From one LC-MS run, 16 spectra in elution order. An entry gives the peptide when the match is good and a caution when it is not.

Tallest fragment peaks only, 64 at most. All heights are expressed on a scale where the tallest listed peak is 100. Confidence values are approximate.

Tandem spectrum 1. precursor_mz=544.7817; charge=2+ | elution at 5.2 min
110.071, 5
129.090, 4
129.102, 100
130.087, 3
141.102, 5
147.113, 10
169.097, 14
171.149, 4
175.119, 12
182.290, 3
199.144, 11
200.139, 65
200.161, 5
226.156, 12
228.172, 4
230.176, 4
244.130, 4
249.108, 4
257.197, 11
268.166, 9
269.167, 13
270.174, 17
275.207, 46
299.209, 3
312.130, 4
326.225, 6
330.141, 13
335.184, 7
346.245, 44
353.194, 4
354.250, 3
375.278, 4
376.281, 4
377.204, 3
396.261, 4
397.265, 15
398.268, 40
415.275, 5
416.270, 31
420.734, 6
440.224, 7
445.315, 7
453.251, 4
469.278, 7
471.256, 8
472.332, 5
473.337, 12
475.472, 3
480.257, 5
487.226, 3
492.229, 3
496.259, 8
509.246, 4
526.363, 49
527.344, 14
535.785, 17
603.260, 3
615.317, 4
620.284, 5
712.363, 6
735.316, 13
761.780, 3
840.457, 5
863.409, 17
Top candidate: none found

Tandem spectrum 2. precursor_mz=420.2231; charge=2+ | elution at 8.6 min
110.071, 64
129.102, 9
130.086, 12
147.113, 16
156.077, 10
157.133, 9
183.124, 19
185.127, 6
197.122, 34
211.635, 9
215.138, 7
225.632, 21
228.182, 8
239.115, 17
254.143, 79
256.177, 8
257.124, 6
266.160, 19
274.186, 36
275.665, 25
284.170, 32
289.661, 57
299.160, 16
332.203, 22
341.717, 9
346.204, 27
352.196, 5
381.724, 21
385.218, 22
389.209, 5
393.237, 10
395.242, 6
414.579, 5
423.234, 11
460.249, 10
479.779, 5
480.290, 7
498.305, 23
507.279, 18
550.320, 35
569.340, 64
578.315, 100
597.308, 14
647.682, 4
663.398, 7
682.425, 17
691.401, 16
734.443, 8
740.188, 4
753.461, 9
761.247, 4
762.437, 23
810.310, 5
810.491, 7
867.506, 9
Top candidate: ELHADVR
Conf.: fair, 70%
Alternative assignments: another sequence or form (speculative, 30%)
Peak labels:
ion	m/z
imm H	110.071
y2	274.186
y5 2+	299.160
y5	597.308
y4	460.249
y2-H2O	256.177
a2	215.138
a3	352.196
y3	389.209

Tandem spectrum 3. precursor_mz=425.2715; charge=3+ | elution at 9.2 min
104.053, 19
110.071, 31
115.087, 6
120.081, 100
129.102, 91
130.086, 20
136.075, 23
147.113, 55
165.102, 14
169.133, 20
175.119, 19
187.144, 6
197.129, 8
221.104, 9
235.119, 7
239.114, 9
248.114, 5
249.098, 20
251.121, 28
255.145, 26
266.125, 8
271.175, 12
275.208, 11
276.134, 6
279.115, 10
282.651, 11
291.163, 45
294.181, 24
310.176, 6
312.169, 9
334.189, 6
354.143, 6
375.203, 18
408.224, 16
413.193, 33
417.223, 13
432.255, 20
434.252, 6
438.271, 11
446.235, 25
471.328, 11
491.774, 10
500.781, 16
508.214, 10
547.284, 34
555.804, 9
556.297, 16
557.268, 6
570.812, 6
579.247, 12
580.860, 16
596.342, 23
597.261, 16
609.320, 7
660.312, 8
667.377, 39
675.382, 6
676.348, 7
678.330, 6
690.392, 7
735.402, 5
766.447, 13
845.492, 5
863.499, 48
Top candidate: no reliable match
Some peaks fit a peptide that may have been co-isolated: FQHPVAGTYKK (3+), giving y1 147.113, y2 275.208, b2 276.134, b3 413.193, y3 438.271, y5 596.342, y6 667.377, y7 766.447, y8 863.499

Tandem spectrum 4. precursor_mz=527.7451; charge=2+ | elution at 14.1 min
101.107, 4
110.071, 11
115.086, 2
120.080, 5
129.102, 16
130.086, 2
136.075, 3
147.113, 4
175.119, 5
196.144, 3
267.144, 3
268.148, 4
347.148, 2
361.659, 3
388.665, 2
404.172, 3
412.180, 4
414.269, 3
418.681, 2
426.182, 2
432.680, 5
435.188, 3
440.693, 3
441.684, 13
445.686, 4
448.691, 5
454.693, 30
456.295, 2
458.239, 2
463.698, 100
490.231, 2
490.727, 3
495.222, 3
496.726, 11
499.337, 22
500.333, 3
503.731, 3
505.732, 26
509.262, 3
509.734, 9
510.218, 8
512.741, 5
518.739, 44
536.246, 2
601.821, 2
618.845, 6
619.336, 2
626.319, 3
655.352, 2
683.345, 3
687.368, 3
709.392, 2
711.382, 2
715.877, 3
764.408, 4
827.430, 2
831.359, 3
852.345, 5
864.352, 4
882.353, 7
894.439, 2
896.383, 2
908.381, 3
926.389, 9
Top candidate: none found

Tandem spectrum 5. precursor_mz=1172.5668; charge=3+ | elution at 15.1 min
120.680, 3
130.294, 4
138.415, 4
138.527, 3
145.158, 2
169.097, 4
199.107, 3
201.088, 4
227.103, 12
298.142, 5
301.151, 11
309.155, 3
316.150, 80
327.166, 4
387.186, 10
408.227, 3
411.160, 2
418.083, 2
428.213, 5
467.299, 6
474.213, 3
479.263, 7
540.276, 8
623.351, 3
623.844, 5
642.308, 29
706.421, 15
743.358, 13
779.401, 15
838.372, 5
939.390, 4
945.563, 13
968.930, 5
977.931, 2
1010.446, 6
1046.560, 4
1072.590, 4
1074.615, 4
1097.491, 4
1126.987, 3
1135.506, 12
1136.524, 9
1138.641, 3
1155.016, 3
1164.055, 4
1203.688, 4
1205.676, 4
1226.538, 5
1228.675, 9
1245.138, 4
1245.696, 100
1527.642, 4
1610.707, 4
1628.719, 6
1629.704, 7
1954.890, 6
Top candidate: unassigned

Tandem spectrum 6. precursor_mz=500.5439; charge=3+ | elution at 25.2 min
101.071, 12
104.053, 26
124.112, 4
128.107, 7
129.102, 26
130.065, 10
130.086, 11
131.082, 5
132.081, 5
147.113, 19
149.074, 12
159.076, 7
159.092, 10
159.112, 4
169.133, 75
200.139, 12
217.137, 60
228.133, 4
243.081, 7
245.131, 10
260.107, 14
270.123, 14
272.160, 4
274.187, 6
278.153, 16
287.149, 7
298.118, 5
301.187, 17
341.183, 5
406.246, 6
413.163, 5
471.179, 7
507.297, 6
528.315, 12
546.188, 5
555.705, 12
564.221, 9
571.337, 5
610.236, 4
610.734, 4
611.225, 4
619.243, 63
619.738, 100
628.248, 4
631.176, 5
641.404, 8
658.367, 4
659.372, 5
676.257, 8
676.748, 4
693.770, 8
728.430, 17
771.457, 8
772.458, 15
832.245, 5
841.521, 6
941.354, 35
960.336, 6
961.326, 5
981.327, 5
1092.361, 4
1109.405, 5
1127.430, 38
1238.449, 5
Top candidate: none found

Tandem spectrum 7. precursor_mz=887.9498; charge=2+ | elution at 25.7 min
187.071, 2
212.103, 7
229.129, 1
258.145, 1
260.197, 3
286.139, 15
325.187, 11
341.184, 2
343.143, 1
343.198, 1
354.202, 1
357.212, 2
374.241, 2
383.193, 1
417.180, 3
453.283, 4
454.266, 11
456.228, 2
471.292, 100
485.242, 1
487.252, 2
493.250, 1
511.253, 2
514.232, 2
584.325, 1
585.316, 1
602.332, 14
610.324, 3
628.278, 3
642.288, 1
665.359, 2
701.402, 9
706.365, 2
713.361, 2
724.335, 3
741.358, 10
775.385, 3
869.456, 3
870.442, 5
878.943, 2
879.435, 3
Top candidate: no reliable match

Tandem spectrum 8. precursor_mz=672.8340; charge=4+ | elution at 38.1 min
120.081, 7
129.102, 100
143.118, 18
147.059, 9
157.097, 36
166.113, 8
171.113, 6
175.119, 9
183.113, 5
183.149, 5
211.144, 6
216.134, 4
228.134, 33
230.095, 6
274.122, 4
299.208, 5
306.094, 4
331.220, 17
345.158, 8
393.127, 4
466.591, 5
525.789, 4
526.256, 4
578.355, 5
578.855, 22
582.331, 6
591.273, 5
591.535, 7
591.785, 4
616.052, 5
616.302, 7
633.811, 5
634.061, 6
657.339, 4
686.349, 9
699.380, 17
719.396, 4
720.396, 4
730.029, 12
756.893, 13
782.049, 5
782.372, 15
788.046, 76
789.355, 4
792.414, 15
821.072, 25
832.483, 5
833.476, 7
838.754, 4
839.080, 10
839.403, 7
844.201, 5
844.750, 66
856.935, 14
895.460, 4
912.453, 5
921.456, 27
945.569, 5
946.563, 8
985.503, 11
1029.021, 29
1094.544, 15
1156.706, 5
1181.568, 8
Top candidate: unidentified

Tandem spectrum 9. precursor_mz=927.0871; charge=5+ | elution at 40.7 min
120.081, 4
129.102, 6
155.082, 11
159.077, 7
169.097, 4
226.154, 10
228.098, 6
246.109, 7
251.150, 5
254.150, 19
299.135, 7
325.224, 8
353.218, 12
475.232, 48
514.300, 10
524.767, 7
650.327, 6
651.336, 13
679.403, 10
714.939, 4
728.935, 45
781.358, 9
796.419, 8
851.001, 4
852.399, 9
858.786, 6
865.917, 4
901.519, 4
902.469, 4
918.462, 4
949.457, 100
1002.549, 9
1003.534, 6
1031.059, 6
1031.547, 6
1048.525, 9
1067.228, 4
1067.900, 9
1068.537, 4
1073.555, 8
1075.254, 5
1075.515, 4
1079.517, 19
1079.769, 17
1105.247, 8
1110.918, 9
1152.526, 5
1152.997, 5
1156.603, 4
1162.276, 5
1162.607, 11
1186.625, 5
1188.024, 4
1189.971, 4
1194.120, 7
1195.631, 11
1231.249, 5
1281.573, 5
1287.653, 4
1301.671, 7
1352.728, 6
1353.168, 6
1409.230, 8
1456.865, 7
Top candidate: no reliable match

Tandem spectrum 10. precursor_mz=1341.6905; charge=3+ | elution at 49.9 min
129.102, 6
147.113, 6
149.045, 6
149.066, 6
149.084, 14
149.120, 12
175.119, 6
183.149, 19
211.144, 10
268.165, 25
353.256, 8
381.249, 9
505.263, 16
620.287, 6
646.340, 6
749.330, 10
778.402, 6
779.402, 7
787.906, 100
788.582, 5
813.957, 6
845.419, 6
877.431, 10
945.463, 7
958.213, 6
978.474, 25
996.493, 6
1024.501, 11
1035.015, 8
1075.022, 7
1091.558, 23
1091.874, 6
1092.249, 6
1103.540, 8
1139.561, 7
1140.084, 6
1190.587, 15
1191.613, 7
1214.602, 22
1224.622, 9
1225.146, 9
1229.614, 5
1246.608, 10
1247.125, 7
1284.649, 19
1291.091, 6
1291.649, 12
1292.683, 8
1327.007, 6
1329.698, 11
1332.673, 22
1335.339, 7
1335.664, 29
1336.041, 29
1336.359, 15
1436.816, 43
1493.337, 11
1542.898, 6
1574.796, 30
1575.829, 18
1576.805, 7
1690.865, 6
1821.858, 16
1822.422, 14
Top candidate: no peptide assigned

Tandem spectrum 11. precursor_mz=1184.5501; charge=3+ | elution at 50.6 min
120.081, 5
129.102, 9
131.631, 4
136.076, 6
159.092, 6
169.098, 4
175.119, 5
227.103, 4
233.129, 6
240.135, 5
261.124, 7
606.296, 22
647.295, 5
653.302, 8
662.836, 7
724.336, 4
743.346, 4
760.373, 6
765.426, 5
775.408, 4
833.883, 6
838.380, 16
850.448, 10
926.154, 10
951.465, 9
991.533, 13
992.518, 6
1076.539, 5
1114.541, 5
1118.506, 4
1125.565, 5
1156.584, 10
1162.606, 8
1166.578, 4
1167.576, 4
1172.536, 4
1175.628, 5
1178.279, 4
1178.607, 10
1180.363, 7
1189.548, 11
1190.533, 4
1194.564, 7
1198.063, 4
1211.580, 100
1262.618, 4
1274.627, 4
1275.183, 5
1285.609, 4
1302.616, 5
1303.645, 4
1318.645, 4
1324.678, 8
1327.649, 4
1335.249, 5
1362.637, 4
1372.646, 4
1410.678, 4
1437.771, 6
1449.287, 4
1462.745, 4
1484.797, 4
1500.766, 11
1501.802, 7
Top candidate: unknown

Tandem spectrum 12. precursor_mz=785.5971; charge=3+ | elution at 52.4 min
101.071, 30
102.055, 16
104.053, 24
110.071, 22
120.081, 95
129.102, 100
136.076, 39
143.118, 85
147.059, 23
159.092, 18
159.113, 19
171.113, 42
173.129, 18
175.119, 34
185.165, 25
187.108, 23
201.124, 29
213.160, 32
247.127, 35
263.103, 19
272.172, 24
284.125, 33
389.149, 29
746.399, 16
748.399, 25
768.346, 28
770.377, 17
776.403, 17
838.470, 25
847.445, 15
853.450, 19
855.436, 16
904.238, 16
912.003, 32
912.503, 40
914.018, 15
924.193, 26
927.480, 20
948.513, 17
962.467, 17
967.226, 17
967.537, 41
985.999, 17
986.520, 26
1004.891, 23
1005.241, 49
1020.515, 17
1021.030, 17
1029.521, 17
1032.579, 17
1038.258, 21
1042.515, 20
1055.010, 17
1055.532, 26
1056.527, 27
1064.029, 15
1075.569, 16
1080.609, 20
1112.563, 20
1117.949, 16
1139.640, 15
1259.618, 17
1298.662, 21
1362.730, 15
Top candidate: no reliable match

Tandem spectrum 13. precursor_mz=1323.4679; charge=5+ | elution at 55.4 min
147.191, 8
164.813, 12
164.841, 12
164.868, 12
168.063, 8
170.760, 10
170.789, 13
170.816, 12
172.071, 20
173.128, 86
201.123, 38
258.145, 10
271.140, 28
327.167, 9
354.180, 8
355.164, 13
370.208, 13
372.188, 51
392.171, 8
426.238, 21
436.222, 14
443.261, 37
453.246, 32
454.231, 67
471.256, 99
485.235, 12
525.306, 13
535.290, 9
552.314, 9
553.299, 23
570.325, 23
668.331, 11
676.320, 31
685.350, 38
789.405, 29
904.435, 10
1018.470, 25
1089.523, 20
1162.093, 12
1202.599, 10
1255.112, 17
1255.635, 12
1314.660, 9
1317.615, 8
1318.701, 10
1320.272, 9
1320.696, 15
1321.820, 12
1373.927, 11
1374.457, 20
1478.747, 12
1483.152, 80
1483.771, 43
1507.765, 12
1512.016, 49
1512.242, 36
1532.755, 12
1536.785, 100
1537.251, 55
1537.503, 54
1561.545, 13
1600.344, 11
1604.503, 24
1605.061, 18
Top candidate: unidentified

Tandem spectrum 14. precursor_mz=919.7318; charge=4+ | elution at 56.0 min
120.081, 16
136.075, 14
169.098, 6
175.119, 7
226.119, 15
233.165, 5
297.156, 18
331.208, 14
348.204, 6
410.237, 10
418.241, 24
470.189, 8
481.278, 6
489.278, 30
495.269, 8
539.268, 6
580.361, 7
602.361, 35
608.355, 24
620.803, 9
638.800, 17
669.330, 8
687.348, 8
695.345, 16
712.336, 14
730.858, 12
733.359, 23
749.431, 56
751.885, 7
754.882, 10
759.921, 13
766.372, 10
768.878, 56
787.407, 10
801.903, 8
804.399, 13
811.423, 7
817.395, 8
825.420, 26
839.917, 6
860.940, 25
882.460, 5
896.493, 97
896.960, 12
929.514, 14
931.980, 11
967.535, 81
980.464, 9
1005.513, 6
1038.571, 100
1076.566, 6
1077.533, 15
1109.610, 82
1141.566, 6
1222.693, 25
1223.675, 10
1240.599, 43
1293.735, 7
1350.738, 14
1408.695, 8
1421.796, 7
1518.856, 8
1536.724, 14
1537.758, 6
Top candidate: unassigned
Some peaks fit a peptide that may have been co-isolated: FLPHIPQEDYPAGALAAAFFIASGVR (3+), giving y1 175.119, y3 331.208, y4 418.241, y5 489.278, b4 495.269, y6 602.361, b5 608.355, y7 749.431, y8 896.493, y9 967.535, y10 1038.571, b9 1077.533, y11 1109.610, y12 1222.693, b10 1240.599, y13 1293.735, b12 1408.695, y15 1421.796

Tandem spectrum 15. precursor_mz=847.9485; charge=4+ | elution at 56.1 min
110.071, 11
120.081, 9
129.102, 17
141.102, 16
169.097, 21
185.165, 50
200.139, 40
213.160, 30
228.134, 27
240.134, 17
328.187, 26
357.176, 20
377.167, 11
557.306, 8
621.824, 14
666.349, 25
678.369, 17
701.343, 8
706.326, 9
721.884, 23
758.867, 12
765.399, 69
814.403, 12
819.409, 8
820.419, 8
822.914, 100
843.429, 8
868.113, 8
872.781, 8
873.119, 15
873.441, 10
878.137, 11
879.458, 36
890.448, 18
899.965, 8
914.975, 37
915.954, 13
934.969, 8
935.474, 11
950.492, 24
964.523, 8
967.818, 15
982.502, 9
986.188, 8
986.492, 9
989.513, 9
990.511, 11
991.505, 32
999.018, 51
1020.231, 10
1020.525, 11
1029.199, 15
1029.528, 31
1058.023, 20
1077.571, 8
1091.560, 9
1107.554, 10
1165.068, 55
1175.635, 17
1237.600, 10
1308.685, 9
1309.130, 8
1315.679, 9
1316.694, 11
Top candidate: no reliable match

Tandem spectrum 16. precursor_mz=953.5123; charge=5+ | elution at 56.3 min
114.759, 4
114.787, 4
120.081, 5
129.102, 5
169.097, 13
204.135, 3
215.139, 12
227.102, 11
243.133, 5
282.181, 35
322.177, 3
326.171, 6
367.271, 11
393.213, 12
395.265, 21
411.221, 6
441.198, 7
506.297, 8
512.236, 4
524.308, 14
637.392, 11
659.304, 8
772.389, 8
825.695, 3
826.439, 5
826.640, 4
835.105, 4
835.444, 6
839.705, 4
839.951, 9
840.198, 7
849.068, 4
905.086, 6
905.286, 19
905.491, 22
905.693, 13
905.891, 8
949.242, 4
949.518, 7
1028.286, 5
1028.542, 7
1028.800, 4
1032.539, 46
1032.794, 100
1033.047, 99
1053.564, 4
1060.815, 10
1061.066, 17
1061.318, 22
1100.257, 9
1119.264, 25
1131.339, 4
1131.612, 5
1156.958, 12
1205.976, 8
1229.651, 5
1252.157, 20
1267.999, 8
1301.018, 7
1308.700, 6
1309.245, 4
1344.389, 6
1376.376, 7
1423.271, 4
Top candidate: no confident match

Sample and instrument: In terms of species, the sample is from Akkermansia muciniphila ATCC BAA-835. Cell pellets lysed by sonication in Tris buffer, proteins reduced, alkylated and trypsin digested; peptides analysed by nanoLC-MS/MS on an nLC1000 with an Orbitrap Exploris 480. The protease here was trypsin. The spectra come from Orbitrap Exploris 480, and fragmentation was by HCD.